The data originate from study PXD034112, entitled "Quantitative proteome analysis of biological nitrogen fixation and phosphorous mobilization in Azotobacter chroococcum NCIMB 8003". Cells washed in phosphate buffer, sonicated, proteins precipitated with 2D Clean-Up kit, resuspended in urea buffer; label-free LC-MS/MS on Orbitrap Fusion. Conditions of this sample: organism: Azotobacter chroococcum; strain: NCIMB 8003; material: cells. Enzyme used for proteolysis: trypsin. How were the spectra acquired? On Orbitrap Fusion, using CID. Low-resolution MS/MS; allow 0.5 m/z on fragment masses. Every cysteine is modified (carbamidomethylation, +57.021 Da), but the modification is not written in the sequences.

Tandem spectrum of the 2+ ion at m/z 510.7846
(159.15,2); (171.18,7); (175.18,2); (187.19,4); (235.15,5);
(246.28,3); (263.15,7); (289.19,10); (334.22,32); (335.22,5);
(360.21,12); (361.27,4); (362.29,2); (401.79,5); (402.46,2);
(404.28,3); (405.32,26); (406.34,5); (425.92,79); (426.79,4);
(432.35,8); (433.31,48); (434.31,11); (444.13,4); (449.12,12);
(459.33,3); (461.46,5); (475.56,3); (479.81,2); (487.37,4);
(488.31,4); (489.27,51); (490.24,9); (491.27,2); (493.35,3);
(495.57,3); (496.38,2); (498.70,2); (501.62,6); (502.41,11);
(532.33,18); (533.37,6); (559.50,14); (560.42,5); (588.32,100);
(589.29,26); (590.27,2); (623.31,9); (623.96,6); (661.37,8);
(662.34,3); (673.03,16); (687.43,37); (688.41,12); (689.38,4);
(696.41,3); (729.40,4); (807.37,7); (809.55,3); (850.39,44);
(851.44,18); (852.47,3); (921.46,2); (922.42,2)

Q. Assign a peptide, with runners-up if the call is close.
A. VAYVVENAR
Match probability: 99%

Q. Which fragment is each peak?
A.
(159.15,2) n/a; (171.18,7) b2; (175.18,2) y1; (187.19,4) n/a; (235.15,5) n/a;
(246.28,3) y2; (263.15,7) n/a; (289.19,10) n/a; (334.22,32) b3; (335.22,5) n/a;
(360.21,12) y3; (361.27,4) y3+i; (362.29,2) n/a; (401.79,5) n/a; (402.46,2) n/a;
(404.28,3) n/a; (405.32,26) a4; (406.34,5) n/a; (425.92,79) y7^2; (426.79,4) n/a;
(432.35,8) n/a; (433.31,48) b4; (434.31,11) b4+i; (444.13,4) n/a; (449.12,12) n/a;
(459.33,3) n/a; (461.46,5) n/a; (475.56,3) n/a; (479.81,2) n/a; (487.37,4) n/a;
(488.31,4) n/a; (489.27,51) y4; (490.24,9) y4+i; (491.27,2) n/a; (493.35,3) n/a;
(495.57,3) n/a; (496.38,2) n/a; (498.70,2) n/a; (501.62,6) n/a; (502.41,11) n/a;
(532.33,18) b5; (533.37,6) b5+i; (559.50,14) n/a; (560.42,5) n/a; (588.32,100) y5;
(589.29,26) y5+i; (590.27,2) n/a; (623.31,9) n/a; (623.96,6) n/a; (661.37,8) b6;
(662.34,3) b6+i; (673.03,16) n/a; (687.43,37) y6; (688.41,12) y6+i; (689.38,4) n/a;
(696.41,3) n/a; (729.40,4) n/a; (807.37,7) n/a; (809.55,3) n/a; (850.39,44) y7;
(851.44,18) y7+i; (852.47,3) n/a; (921.46,2) y8; (922.42,2) n/a